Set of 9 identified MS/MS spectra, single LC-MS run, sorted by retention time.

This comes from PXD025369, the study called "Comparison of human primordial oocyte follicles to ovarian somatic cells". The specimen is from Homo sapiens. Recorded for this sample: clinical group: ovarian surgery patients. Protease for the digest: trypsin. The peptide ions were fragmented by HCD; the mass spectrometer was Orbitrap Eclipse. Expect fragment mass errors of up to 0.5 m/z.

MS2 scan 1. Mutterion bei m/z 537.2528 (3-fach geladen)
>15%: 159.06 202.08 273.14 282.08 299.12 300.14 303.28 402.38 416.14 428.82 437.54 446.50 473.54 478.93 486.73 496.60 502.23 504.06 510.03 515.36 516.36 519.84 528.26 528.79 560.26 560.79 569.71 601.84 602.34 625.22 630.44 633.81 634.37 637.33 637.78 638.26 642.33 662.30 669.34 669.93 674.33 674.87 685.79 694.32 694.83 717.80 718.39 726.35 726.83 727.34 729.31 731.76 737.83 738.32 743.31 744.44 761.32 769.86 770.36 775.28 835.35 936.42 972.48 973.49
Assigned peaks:
| m/z | ion |
|---|---|
| 159.06 | b2 |
| 273.14 | b3 |
| 303.28 | y2 |
| 402.38 | y3 |
| 486.73 | y8^2+ |
| 515.36 | y4 |
| 516.36 | y4 13C |
| 560.26 | y9^2+ |
| 630.44 | y5 |
| 633.81 | y10^2+ |
| 669.34 | y11^2+ |
| 726.35 | y12^2+ |
| 744.44 | y6 |
| 769.86 | y13^2+ |
| 972.48 | y8 |
| 973.49 | y8 13C |
Sequences that fit:
* ASNAM(+15.99)M(+15.99)NNNDLVRK - 99%
PTMs: oxidation on M5 and oxidation on M6
Share of listed intensity explained: 32%
Backbone bonds with an ion: 11 of 13
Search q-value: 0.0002
Neutral mass: 1608.737 Da

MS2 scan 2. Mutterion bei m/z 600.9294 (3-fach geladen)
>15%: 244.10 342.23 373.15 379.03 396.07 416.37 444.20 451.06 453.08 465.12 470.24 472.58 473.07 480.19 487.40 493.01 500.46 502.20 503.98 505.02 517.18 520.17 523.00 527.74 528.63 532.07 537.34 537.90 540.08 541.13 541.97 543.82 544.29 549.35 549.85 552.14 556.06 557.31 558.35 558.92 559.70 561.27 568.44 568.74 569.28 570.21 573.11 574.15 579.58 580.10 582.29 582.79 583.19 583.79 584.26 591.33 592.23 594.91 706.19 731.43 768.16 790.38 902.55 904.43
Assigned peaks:
| m/z | ion |
|---|---|
| 373.15 | b3-H2O |
| 396.07 | y7^2+ |
| 416.37 | y3 |
| 453.08 | y8^2+ |
| 487.40 | y4 |
| 517.18 | y9^2+ |
| 549.85 | b9^2+ |
| 574.15 | y5 |
| 706.19 | y12^2+ |
| 768.16 | b6 |
| 790.38 | y7 |
| 904.43 | y8 |
Sequences that fit:
* M(+15.99)QDTM(+15.99)EENSESALRK - 99%
PTMs: oxidation on M1 and oxidation on M5
Share of listed intensity explained: 22%
Backbone bonds with an ion: 8 of 14
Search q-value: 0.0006
Neutral mass: 1799.766 Da

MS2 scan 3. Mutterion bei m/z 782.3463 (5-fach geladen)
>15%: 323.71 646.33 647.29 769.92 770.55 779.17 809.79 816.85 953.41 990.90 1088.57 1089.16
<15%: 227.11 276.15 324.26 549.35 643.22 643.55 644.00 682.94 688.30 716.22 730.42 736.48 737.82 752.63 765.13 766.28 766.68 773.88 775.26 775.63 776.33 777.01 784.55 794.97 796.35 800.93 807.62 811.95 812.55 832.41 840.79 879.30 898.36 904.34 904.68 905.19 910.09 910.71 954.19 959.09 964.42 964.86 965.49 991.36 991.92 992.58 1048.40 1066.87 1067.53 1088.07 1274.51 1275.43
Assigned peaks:
| m/z | ion |
|---|---|
| 276.15 | y2 |
| 323.71 | y6^2+ |
| 549.35 | y5 |
| 643.55 | y18^3+ |
| 646.33 | y6 |
| 647.29 | y6 13C |
| 688.30 | b6 |
| 794.97 | y15^2+ |
| 832.41 | y8 |
| 898.36 | b16^2+ |
| 904.34 | b8 |
| 953.41 | y27^3+ |
| 964.42 | y18^2+ |
| 990.90 | b18^2+ |
| 1048.40 | y10 |
| 1088.57 | b30^3+ |
Sequences that fit:
* SEREGESEM(+15.99)EGGSEREGKPEIEGKPESEGEPGSETR - 99%
PTMs: oxidation on M9
Share of listed intensity explained: 31%
Backbone bonds with an ion: 11 of 35
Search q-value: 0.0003
Neutral mass: 3906.695 Da

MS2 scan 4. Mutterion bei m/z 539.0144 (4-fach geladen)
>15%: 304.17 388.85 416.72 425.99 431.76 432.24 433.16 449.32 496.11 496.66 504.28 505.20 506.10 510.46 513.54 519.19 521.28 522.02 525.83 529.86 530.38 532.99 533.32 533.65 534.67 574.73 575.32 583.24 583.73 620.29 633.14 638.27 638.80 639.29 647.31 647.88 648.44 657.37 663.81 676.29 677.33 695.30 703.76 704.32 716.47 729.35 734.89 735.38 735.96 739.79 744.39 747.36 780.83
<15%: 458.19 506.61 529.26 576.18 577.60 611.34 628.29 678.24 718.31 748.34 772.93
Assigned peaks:
| m/z | ion |
|---|---|
| 304.17 | y2 |
| 433.16 | y3 |
| 504.28 | y4 |
| 505.20 | y4 13C |
| 519.19 | b9^2+ |
| 575.32 | y5 |
| 576.18 | y5 13C |
| 583.24 | b10^2+ |
| 647.31 | b11^2+ |
| 676.29 | y6 |
| 677.33 | y6 13C |
| 703.76 | b12^2+ |
| 729.35 | y7-H2O |
| 747.36 | y7 |
| 748.34 | y7 13C |
Sequences that fit:
* QEATRQDHAQQLATAAEER - 99%
PTMs: none
Share of listed intensity explained: 33%
Backbone bonds with an ion: 9 of 18
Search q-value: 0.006
Neutral mass: 2152.028 Da

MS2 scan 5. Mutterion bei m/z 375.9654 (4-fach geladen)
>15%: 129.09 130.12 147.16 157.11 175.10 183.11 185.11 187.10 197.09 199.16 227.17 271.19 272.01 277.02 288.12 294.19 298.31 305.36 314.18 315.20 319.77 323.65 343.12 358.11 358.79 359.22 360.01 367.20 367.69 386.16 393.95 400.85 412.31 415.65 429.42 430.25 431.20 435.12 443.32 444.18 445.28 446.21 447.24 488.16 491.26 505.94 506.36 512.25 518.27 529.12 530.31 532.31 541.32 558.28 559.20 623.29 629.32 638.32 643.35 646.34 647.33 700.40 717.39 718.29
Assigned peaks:
| m/z | ion |
|---|---|
| 129.09 | a1 or y1-H2O |
| 147.16 | y1 |
| 323.65 | y6^2+ |
| 343.12 | b2 |
| 358.11 | y10^3+ |
| 415.65 | y8^2+ |
| 445.28 | y4 |
| 446.21 | y4 13C |
| 532.31 | y5 |
| 558.28 | b4 |
| 559.20 | b4 13C |
| 643.35 | a5 |
| 646.34 | y6 |
| 647.33 | y6 13C |
| 717.39 | y7 |
| 718.29 | y7 13C |
Sequences that fit:
* RWSQLLANSAARK - 99%
PTMs: none
Share of listed intensity explained: 31%
Backbone bonds with an ion: 9 of 12
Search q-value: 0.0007
Neutral mass: 1499.832 Da

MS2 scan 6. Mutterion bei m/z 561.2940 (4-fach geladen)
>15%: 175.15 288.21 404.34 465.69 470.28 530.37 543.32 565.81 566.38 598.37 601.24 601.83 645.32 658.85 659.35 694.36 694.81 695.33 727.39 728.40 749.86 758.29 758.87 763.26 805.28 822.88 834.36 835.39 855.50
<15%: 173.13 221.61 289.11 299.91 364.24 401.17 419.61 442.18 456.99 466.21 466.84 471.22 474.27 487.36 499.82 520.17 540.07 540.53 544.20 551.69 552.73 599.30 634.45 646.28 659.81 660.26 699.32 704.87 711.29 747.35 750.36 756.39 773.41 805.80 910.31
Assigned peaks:
| m/z | ion |
|---|---|
| 175.15 | y1 |
| 299.91 | b5^2+ |
| 364.24 | b6^2+ |
| 470.28 | b4 |
| 471.22 | b4 13C |
| 530.37 | y9^2+ |
| 565.81 | y10^2+ |
| 598.37 | b5 |
| 599.30 | b5 13C |
| 601.24 | y11^2+ |
| 645.32 | y6 |
| 658.85 | y12^2+ |
| 694.36 | y13^2+ |
| 727.39 | b6 |
| 728.40 | b6 13C |
| 758.29 | y14^2+ |
| 822.88 | y15^2+ |
| 855.50 | b7 |
Sequences that fit:
* IRSLQEQADAAEERAGTLQR - 99%
PTMs: none
Share of listed intensity explained: 38%
Backbone bonds with an ion: 10 of 19
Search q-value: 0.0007
Neutral mass: 2241.147 Da

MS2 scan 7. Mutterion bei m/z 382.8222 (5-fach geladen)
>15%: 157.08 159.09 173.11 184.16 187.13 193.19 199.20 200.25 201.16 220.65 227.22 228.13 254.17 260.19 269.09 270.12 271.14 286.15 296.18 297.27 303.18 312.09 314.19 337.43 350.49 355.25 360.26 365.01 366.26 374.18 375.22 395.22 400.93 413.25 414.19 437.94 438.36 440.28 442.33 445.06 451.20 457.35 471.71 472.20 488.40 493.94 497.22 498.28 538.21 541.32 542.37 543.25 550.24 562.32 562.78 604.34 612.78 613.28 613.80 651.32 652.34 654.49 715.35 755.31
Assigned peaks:
| m/z | ion |
|---|---|
| 199.20 | a2 |
| 220.65 | y3^2+ |
| 227.22 | b2 |
| 286.15 | y2-NH3 or a3 |
| 303.18 | y2 |
| 314.19 | b3 |
| 413.25 | b4 |
| 440.28 | y3 |
| 541.32 | y4 |
| 562.32 | y9^2+ or y15^3+ |
| 612.78 | y10^2+ |
| 654.49 | y5 |
Sequences that fit:
* LLSVEGSTLREALTHRK - 99%
PTMs: none
Share of listed intensity explained: 23%
Backbone bonds with an ion: 8 of 16
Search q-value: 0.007
Neutral mass: 1909.075 Da

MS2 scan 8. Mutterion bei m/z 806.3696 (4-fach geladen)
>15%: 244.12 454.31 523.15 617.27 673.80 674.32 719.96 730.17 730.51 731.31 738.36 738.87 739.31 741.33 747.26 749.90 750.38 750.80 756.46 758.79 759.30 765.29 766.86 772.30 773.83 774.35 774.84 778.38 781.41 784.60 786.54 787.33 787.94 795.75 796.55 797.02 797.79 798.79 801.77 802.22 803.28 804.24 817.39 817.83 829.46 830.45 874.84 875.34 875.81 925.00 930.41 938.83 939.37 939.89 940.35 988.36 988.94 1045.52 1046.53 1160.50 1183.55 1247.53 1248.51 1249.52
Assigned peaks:
| m/z | ion |
|---|---|
| 244.12 | y2 |
| 454.31 | y4 |
| 523.15 | b8^2+ or y9^2+ |
| 617.27 | b10^2+ |
| 673.80 | b11^2+ or y12^2+ |
| 730.51 | y6 |
| 765.29 | b20^3+ |
| 773.83 | b13^2+ |
| 786.54 | y14-H2O^2+ |
| 795.75 | y14^2+ |
| 802.22 | prec-H2O^4+ |
| 817.39 | b14^2+ |
| 829.46 | y7 |
| 830.45 | y7 13C |
| 875.34 | b15^2+ |
| 930.41 | y8 or b7 |
| 938.83 | b16^2+ or y17^2+ |
| 988.94 | b17^2+ |
| 1045.52 | y9 or b8 |
| 1160.50 | y10 |
| 1247.53 | y11 |
| 1248.51 | y11 13C |
Sequences that fit:
* RTREEEEDSTIEASDQVSDDTVEM(+15.99)PLPK - 99%
PTMs: oxidation on M24
Share of listed intensity explained: 36%
Backbone bonds with an ion: 11 of 27
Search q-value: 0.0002
Neutral mass: 3221.449 Da

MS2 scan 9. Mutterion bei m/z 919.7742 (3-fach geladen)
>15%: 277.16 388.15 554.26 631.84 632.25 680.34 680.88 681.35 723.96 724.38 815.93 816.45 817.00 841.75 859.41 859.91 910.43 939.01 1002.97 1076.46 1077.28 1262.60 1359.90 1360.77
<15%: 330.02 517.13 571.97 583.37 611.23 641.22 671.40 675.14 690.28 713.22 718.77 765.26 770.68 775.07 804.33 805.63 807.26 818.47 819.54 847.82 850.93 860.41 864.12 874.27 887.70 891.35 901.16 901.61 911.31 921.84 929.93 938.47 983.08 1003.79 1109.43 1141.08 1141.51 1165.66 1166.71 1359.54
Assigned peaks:
| m/z | ion |
|---|---|
| 330.02 | b3-H2O |
| 388.15 | y4 |
| 583.37 | y12^2+ |
| 631.84 | y13^2+ |
| 680.34 | y14^2+ |
| 723.96 | y15^2+ |
| 815.93 | y17^2+ |
| 859.91 | y18^2+ |
| 864.12 | b7-H2O |
| 910.43 | y19^2+ |
| 938.47 | y20^2+ |
| 1002.97 | y21^2+ |
| 1076.46 | y22^2+ |
| 1141.51 | y23^2+ |
| 1165.66 | y12 |
| 1166.71 | y12 13C |
| 1262.60 | y13 |
| 1359.54 | y14 |
Sequences that fit:
* EAFEEM(+15.99)EGTSPSSPPPSGVRSPPGLAK - 90%
PTMs: oxidation on M6
Share of listed intensity explained: 37%
Backbone bonds with an ion: 12 of 26
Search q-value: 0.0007
Neutral mass: 2756.301 Da